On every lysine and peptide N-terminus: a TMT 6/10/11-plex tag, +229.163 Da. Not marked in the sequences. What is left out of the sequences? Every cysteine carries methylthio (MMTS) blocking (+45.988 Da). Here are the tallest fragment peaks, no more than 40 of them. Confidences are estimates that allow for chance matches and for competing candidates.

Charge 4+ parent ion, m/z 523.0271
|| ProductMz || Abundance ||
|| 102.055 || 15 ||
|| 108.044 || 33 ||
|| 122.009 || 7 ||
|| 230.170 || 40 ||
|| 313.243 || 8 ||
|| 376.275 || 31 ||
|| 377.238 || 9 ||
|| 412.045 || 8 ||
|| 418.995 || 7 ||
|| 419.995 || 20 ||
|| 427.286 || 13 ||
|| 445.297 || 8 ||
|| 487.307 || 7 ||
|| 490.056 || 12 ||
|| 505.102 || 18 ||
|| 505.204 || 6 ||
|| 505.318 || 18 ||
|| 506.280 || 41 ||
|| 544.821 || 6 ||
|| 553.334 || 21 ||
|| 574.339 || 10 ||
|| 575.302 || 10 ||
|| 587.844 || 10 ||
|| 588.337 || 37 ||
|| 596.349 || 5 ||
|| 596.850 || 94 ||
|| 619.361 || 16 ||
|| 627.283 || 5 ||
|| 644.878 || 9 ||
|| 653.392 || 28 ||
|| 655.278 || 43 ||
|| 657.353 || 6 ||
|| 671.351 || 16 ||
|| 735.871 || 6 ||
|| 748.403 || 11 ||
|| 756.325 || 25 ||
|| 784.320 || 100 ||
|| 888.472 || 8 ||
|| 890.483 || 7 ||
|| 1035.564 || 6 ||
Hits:
  FECEISKENEK [secure, 99%]
Mods: only the fixed ones
Molecular formula: C82[13C]12H152N17[15N]3O28S2
Matched intensity: 80%
Species: Mus musculus
Order taken from the database: none
Labelled peaks: Imm-E 102.055; whole tag 230.170; y1 376.275; b1 377.238; SK-H2O internal 427.286; SK internal 445.297; y2-H2O 487.307; y2 505.318; b2 506.280; y5-NH3^2 544.821; y5^2 553.334; SKE internal 574.339; y6-H2O^2 587.844; y6-NH3^2 588.337; y6^2 596.850; y3 619.361; a3 627.283; y7-NH3^2 644.878; y7^2 653.392; b3 655.278; b7^2 671.351; b8^2 735.871; y4 748.403; a4 756.325; b4 784.320

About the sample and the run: Derived from Mus musculus. Tissue proteins extracted, trypsin digested, TMT 10-plex labeled and pooled; acetyl-lysine immunoaffinity enrichment, then TiO2 phosphopeptide enrichment of flow-through; 2D nanoLC-MS/MS on Dionex UltiMate 3000 with Orbitrap Fusion Lumos, MS2 quantification. Sample details: strain: C57BL/6J; material: quadriceps muscle; extract: TiO2 phosphopeptide enrichment (acetyl-lysine flow-through); sex: female; mixed groups: young, aged, aged + Corylin, pooled reference. Proteins were digested with trypsin. The measurements were made on Orbitrap Fusion Lumos.